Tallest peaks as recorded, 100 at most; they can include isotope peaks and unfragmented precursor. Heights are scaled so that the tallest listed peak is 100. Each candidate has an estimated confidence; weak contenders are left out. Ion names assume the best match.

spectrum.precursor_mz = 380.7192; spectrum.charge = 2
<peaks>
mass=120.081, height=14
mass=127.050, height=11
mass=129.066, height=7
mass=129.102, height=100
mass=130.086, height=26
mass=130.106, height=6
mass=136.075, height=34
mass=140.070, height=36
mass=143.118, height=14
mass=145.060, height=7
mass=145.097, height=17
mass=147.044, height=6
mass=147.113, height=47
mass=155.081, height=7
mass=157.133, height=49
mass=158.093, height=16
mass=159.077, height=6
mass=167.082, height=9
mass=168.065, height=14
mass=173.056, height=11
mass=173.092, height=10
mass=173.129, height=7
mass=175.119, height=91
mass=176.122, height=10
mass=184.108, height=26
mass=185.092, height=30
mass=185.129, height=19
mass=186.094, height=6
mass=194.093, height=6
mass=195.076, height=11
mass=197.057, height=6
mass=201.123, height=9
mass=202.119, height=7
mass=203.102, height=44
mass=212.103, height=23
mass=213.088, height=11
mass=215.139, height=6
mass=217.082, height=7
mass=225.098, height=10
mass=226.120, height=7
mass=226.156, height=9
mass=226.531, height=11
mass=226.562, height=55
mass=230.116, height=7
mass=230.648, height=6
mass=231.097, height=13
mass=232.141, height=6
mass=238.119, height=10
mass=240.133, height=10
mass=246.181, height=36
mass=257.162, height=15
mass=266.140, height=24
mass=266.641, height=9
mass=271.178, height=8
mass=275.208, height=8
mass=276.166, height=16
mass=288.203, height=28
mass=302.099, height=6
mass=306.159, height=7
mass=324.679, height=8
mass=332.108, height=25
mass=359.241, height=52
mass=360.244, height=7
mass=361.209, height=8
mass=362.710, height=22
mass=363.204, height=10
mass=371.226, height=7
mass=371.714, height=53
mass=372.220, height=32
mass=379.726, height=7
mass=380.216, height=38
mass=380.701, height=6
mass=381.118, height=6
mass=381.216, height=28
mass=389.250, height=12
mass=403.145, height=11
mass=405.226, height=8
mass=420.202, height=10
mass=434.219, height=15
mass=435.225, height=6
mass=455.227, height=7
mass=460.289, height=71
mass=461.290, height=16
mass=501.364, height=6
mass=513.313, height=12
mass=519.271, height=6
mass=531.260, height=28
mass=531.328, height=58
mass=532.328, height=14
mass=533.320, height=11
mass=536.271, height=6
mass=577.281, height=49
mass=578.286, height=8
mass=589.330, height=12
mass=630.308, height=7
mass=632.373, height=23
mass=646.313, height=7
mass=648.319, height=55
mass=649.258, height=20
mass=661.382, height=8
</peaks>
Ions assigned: 175.119 y(1), 288.203 y(2), 359.241 y(3), 460.289 y(4), 230.648 y(4)^2, 531.328 y(5), 632.373 y(6), 230.116 b(2), 158.093 y(1)-NH3, 271.178 y(2)-NH3, 513.313 y(5)-H2O, 257.162 y(5)-H2O^2, 212.103 b(2)-H2O, 213.088 b(2)-NH3, 455.227 b(5)-H2O, 202.119 a(2), 371.714 precursor-H2O^2, 176.122 y(1) 13C, 360.244 y(3) 13C, 461.290 y(4) 13C, 532.328 y(5) 13C
Best match: QTATAIR (99%)
Modified residues: none
Backbone bonds with an ion: 6 of 6
Residues whose order the peaks leave open: none

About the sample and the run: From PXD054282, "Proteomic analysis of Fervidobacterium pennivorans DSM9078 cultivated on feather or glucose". This sample is of Fervidobacterium pennivorans DSM 9078 origin. Sample details: strain: DSM 9078; genome: CP003260. Digestion of the proteins employed trypsin. Spectra were acquired on Orbitrap Exploris 480.